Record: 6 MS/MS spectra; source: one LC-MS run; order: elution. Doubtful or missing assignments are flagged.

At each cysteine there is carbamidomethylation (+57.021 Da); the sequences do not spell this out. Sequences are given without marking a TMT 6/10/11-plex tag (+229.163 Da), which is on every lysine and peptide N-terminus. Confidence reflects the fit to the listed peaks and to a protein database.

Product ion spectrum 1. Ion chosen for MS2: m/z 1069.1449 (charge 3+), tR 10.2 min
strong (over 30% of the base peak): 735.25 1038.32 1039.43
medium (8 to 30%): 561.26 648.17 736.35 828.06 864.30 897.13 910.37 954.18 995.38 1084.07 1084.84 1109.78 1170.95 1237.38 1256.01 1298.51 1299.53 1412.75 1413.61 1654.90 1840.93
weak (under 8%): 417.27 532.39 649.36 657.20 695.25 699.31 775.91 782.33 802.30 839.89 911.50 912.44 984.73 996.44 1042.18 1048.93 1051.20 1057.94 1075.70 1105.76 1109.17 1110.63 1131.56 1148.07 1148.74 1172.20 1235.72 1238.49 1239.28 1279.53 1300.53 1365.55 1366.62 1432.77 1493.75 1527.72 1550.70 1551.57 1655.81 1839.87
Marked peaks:
561.26: y6
648.17: y7 +S
735.25: y8 +S
864.30: y9 +E
995.38: y10 +M
1237.38: y12 +QN
1365.55: y13 +Q
1493.75: y14 +Q
1550.70: y15 +G
775.91: y15^2
839.89: y16^2 +Q
897.13: y17^2 +N
954.18: y18^2 +N
1084.07: y20^2 +PY
1148.07: y21^2 +Q
1256.01: y23^2 +SQ
532.39: b3 +QSS
695.25: b4 +Y
782.33: b5 +S
910.37: b6 +Q
1038.32: b7 +Q
1298.51: b9 +PY
1412.75: b10 +N
1654.90: b12 +NQ
828.06: b12^2
1839.87: b14 +GQ
1170.95: b18^2
1235.72: b19^2 +E
649.36: y7 M+1
736.35: y8 M+1
996.44: y10 M+1
1039.43: b7 M+1
1238.49: y12 M+1
1366.62: y13 M+1
1413.61: b10 M+1
1655.81: b12 M+1
1840.93: b14 M+1
Best candidate: QSSYSQQPYNNQGQQQNMESSGSQGGR as its M+1 isotope
Confidence in the match: 75%
Neutral mass: 3204.413 Da (M+1 peak)

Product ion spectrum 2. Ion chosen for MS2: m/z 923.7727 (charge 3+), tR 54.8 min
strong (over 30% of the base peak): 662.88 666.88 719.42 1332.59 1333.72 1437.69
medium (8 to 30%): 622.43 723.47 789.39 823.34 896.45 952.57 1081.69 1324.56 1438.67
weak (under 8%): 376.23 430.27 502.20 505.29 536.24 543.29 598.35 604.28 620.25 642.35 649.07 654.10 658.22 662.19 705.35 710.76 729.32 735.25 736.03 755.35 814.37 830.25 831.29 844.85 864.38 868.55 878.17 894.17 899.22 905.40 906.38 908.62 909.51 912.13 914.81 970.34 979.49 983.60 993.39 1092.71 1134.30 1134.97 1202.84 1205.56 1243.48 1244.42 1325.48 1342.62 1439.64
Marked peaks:
502.20: y4
729.32: y6 +NL
993.39: y8 +YT
1332.59: y12
666.88: y12^2
723.47: y13^2 +I
844.85: y15^2 +NE
789.39: b6
952.57: b7 +Y
1324.56: b10 +ENE
662.88: b10^2
1437.69: b11 +I
719.42: b11^2
1325.48: b10 M+1
1333.72: y12 M+1
1438.67: b11 M+1
Best candidate: SGNSDVYENEIPGGQYTNLHFQA
Confidence in the match: 90%
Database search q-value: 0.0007 | Neutral mass: 2768.296 Da

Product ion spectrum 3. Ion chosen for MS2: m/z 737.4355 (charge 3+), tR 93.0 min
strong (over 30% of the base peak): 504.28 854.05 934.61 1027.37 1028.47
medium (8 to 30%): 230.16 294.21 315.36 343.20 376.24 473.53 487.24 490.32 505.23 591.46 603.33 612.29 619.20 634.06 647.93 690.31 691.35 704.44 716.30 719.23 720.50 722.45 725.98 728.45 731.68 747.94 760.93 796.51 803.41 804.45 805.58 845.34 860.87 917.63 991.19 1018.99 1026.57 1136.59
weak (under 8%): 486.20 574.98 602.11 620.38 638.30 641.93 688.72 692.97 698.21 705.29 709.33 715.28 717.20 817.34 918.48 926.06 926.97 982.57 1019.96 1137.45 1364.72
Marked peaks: no assignments
Best candidate: not identified
Neutral mass: 2209.285 Da

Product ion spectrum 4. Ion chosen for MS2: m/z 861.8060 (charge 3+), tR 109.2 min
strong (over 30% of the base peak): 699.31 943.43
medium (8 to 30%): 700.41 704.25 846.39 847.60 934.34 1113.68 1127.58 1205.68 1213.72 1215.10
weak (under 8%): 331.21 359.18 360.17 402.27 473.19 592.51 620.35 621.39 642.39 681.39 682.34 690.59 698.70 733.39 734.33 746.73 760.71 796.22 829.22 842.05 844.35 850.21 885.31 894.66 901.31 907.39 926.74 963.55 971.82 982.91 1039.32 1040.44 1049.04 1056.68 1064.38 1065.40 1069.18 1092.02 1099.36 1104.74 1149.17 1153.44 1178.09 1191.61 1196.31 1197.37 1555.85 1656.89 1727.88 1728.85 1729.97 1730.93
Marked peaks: no assignments
Best candidate: unassigned
Neutral mass: 2582.396 Da

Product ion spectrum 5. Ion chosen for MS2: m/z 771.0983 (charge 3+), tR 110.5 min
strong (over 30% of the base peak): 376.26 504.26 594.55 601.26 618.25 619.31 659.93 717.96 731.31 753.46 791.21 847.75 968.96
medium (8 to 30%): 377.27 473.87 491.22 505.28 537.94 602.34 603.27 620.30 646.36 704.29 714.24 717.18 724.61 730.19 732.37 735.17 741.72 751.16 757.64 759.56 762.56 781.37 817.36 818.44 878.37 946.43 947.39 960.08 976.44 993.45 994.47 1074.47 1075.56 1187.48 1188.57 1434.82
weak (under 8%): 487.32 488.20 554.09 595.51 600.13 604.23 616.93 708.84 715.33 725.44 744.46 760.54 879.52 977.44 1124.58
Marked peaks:
376.26: y1 +K
504.26: y2 +Q
618.25: y3 +N
731.31: y4 +I
878.37: y5 +F
993.45: y6 +D
1124.58: y7 +M
704.29: b4
817.36: b5 +L
946.43: b6 +E
473.87: b6^2
1074.47: b7 +Q
537.94: b7^2
1187.48: b8 +L
594.55: b8^2
659.93: b9^2 +M
717.18: b10^2 +D
791.21: b11^2 +F
847.75: b12^2 +I
968.96: b14^2 +NQ
487.32: y2-NH3
601.26: y3-NH3
714.24: y4-NH3
976.44: y6-NH3
377.27: y1 M+1
505.28: y2 M+1
602.34: y3-NH3 M+1
715.33: y4-NH3 M+1
732.37: y4 M+1
879.52: y5 M+1
977.44: y6-NH3 M+1
Best candidate: PYLTLEQLMDFINQK
Confidence in the match: 99%
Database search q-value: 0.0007 | Neutral mass: 2310.273 Da

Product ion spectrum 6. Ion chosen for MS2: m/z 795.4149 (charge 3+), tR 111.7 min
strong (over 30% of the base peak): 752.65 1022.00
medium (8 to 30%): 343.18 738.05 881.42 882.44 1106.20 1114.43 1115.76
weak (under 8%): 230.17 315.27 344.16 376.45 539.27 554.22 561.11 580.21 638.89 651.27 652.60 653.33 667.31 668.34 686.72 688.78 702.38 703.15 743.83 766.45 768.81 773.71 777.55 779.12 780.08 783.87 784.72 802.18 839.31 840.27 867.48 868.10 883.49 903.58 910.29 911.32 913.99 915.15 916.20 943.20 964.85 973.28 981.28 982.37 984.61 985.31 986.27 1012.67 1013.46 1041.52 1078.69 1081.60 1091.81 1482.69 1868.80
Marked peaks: no assignments
Best candidate: not identified
Neutral mass: 2383.223 Da

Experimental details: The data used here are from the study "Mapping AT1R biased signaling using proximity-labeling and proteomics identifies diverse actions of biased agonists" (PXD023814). The material is from Homo sapiens. Conditions of this sample: material: cells (streptavidin-enriched proximity-labeled proteins); genotype: doxycycline-inducible AT1R-APEX overexpression; extract: biotin-streptavidin enrichment; method: TMT multiplexed labeling, Orbitrap. Digested with trypsin. Spectra were acquired by CID fragmentation. The fragment scans are low resolution (about ±0.5 m/z).